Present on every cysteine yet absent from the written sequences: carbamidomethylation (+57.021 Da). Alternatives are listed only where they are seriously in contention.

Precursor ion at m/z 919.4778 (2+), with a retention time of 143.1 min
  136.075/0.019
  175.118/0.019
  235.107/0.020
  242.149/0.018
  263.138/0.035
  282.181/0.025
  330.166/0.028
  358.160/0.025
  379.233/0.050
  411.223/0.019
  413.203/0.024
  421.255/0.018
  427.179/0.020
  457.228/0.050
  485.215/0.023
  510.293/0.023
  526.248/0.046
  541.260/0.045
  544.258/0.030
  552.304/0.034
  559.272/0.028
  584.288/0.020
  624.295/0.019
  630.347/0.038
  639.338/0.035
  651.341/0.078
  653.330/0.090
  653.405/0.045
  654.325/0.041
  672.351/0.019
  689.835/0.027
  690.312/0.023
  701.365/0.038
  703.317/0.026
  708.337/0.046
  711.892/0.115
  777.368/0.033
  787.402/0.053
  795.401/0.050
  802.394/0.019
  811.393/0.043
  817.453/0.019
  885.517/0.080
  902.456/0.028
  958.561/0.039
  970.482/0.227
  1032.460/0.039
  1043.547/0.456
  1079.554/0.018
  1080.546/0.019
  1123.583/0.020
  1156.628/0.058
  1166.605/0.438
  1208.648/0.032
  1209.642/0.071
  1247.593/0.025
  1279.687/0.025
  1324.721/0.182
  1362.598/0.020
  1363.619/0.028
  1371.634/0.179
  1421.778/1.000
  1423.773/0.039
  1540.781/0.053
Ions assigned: 630.347 -> y6; 970.482 -> y9; 1166.605 -> y11; 1279.687 -> y12; 330.166 -> b3; 559.272 -> b5; 672.351 -> b6; 413.203 -> b4-H2O; 541.260 -> b5-H2O
Proposed peptide: TDLTQIPVPNEGPITDK
Est. probability: 75%
Not ruled out: anything else, probability 25%
Neutral mass: 1836.941 Da

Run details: Species sampled: Schaalia odontolytica. The study asks how association with the ultrasmall epibiont Saccharibacteria (TM7) changes its host bacterium Schaalia odontolytica XH001 and its ability to induce periodontal inflammation. Cell wall proteomes of XH001 cultures with and without the TM7 epibiont (5 biological replicates each) were compared by nanoLC-MS/MS. Sample details: material: cell wall; medium: brain heart infusion (BHI) broth; time: 24 h growth; extract: mutanolysin-released cell wall proteins. Digestion enzyme: trypsin. Mass spectrometer: Orbitrap Fusion.